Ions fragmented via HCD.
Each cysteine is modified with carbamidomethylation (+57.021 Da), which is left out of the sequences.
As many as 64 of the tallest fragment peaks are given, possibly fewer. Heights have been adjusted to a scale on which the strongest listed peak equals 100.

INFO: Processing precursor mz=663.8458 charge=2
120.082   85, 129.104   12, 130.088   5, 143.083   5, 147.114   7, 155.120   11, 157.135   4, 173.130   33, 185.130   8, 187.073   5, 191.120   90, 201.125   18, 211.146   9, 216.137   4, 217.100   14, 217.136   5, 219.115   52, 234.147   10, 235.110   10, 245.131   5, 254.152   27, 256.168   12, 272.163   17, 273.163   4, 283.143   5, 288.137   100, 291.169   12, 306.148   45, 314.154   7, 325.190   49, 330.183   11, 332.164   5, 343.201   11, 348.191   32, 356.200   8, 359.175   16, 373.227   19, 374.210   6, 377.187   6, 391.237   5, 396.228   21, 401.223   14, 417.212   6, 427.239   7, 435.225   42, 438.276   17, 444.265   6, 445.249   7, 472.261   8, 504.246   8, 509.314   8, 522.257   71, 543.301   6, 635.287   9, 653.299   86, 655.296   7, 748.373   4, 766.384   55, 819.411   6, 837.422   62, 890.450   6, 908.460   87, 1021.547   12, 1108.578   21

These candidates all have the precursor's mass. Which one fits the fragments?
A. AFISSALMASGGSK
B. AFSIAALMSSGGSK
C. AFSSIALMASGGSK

B: AFSIAALMSSGGSK. Counting the matched b and y ions gives 8 for A, 14 for B and 9 for C.

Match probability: 0.99
Ion assignments: 120.082: imm F, 129.104: y1-H2O+, 130.088: y1-NH3+, 143.083: internal-AA, 147.114: y1+, 157.135: internal-IA-CO, 173.130: internal-SI-CO, 185.130: internal-IA, 191.120: a2+, 201.125: internal-SI, 216.137: y2-H2O+, 217.100: internal-FS-H2O, 219.115: b2+, 234.147: y2+, 235.110: internal-FS, 254.152: internal-SIA-H2O, 256.168: internal-IAA, 272.163: internal-SIA, 288.137: b3-H2O+, 291.169: y3+, 306.148: b3+, 330.183: y4-H2O+, 343.201: internal-SIAA, 348.191: y4+, 401.223: b4-H2O+, 417.212: y5-H2O+, 435.225: y5+, 472.261: b5-H2O+, 504.246: y6-H2O+, 522.257: y6+, 543.301: b6-H2O+, 635.287: y7-H2O+, 653.299: y7+, 748.373: y8-H2O+, 766.384: y8+, 819.411: y9-H2O+, 837.422: y9+, 890.450: y10-H2O+, 908.460: y10+, 1021.547: y11+, 1108.578: y12+